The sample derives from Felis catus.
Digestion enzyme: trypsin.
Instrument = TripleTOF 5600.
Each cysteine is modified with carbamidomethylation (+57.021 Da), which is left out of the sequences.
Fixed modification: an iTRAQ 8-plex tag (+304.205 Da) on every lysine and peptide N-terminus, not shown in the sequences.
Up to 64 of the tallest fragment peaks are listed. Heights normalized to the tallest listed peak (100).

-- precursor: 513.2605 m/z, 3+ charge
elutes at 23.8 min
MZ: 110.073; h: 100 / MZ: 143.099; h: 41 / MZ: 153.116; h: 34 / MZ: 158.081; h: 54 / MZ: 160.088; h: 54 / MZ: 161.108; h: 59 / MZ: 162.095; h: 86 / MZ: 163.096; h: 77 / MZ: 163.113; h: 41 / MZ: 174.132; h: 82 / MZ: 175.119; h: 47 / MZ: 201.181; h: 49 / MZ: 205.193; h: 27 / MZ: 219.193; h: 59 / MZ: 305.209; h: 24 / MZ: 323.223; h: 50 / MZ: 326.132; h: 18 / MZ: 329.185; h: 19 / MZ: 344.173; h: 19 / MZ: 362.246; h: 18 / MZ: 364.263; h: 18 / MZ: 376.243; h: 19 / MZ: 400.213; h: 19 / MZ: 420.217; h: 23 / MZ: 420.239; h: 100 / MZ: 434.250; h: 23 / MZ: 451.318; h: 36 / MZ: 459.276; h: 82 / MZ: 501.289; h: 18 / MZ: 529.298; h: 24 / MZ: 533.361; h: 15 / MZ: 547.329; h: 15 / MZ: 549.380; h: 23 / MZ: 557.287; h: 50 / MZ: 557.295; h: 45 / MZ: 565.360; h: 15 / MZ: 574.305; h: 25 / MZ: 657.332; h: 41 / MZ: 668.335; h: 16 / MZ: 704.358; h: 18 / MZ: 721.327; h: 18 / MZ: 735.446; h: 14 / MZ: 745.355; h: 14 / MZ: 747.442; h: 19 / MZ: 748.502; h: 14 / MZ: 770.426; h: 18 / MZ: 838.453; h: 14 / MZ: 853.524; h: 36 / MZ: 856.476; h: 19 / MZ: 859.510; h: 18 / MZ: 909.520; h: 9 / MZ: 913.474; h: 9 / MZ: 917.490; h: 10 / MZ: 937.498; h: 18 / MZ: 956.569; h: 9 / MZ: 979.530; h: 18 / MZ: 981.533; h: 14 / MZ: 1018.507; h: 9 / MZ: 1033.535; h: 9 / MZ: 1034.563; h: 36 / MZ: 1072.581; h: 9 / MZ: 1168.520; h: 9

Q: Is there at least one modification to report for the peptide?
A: Yes, the following: oxidation on M5.

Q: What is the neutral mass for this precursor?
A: Using (m/z − 1.00728) × 3, the mass is 1536.760 Da.

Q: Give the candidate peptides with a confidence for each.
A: DHFLM(+15.99)DGQVR (almost certain, 99%)

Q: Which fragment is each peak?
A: 420.24 b1; 110.07 H immonium; 459.28 y4; 175.12 y1; 557.30 b2; 657.33 y6-CH4SO; 574.31 y5; 305.21 intact tag; 529.30 a2; 721.33 y6; 704.36 b3

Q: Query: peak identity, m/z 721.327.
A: That's y6 at m/z 721.327, in other words the last 6 residues (MDGQVR), charge 1+.

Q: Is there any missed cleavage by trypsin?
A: Missed sites: 0.